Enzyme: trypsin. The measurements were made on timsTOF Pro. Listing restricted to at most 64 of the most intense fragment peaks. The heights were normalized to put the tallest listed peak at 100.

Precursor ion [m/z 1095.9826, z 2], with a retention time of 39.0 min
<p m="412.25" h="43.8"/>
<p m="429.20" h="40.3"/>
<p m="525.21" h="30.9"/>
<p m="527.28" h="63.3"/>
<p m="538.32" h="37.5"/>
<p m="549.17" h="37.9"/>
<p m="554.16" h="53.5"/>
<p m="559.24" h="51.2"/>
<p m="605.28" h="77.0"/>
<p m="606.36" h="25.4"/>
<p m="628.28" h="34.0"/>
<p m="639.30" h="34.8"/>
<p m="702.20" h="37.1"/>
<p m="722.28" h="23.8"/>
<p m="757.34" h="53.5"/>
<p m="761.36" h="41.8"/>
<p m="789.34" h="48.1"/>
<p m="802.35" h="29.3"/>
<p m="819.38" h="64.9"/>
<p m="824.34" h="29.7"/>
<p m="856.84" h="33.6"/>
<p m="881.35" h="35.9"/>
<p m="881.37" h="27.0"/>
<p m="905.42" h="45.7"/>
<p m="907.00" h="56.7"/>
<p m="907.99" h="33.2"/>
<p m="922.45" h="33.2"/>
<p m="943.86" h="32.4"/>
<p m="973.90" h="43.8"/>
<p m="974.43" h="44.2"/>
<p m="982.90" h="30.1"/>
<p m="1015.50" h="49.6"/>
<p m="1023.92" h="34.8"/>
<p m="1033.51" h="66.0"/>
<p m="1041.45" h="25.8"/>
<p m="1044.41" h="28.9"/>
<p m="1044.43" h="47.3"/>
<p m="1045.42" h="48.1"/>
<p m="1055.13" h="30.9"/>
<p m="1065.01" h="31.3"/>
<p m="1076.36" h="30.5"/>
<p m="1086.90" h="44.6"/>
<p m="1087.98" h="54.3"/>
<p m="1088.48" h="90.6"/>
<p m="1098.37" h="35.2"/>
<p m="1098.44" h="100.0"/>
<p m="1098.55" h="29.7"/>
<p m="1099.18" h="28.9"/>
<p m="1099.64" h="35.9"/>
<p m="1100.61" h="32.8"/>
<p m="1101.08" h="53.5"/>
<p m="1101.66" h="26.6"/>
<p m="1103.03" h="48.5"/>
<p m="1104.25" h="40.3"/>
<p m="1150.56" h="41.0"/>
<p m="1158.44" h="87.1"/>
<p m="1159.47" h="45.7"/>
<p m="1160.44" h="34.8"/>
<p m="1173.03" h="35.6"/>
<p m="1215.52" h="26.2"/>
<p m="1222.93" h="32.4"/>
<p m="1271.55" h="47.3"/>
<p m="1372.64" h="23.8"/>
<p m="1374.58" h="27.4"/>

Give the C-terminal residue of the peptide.
Lysine (K)

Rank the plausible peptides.
LLNADEYTLNYM[Oxidation]EQNTDK - very strong, 99%

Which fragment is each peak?
* 412.25 = b4
* 527.28 = b5
* 605.28 = y5
* 639.30 = b6-NH3
* 802.35 = b7-NH3
* 819.38 = b7
* 824.34 = y13-NH3^2
* 881.37 = y7
* 973.90 = y16-H2O^2
* 982.90 = y16^2
* 1015.50 = b9-H2O
* 1033.51 = b9
* 1044.43 = y8
* 1158.44 = y9
* 1271.55 = y10

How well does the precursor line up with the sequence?
Error in ppm: -12.8 (calculated m/z 1095.9966).

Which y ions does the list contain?
y5, y7, y8, y9, y10 and y16.